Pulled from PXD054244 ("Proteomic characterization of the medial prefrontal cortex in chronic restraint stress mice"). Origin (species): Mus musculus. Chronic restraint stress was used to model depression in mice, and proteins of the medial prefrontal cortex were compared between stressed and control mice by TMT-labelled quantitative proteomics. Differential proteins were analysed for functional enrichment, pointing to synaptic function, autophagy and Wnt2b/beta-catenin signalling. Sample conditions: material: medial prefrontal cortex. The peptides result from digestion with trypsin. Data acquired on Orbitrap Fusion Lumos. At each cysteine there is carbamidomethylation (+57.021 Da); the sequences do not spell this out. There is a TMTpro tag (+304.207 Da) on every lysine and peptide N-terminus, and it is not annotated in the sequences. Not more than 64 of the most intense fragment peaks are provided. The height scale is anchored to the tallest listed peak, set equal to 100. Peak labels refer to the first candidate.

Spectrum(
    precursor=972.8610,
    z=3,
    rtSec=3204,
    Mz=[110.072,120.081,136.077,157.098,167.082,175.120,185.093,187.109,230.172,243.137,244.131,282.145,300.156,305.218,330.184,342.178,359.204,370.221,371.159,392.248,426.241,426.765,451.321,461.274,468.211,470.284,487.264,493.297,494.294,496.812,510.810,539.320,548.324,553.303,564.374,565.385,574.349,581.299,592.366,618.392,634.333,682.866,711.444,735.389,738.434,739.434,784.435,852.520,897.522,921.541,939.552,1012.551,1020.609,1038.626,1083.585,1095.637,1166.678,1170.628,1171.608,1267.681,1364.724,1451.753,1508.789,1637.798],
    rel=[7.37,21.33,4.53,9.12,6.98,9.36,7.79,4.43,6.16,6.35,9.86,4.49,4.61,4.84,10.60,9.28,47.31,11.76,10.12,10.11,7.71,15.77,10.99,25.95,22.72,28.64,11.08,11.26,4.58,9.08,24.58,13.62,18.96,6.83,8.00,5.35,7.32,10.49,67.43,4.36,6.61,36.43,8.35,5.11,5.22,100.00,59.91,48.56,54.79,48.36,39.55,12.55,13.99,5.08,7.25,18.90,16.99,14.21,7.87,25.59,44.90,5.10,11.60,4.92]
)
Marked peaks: 175.120 -> y1 +R, 359.204 -> y3 +PS, 487.264 -> y4 +Q, 784.435 -> y7 +PSL, 897.522 -> y8 +L, 1012.551 -> y9 +D, 1083.585 -> y10 +A, 1170.628 -> y11 +S, 1267.681 -> y12 +P, 634.333 -> y12++, 1364.724 -> y13 +P, 682.866 -> y13++, 1451.753 -> y14 +S, 1508.789 -> y15 +G, 1637.798 -> y16 +E, 392.248 -> b1 +S, 493.297 -> b2 +T, 592.366 -> b3 +V, 739.434 -> b4 +F, 852.520 -> b5 +L, 939.552 -> b6 +S, 1038.626 -> b7 +V, 1095.637 -> b8 +G, 1166.678 -> b9 +A, 342.178 -> y3-NH3, 574.349 -> b3-H2O, 921.541 -> b6-H2O, 1020.609 -> b7-H2O, 564.374 -> a3, 711.444 -> a4, 157.098 -> int VG, 167.082 -> int SP-H2O, 185.093 -> int SP, 187.109 -> int SV, 243.137 -> int IE, 244.131 -> int SVG, 282.145 -> int SPP, 300.156 -> int IEG, 371.159 -> int EGSP, 461.274 -> int TVFL, 468.211 -> int PPSAD, 581.299 -> int PPSADL, 120.081 -> imm(F), 305.218 -> whole tag
Hits:
  STVFLSVGAIEGSPPSADLPSLQPSR 99%
Molecular formula: C123[13C]7H211N31[15N]2O42; Calculated mass: 2915.5565 Da; Error: +1.6 ppm; Bonds covered: 22 of 25; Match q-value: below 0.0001; Protein: SH3 and multiple ankyrin repeat domains protein 3 (Shank3, Q4ACU6); Position in protein: 1027-1052; Precursor neutral mass: 2915.561 Da; Stretches of unproven order: P20-L22, P24-S25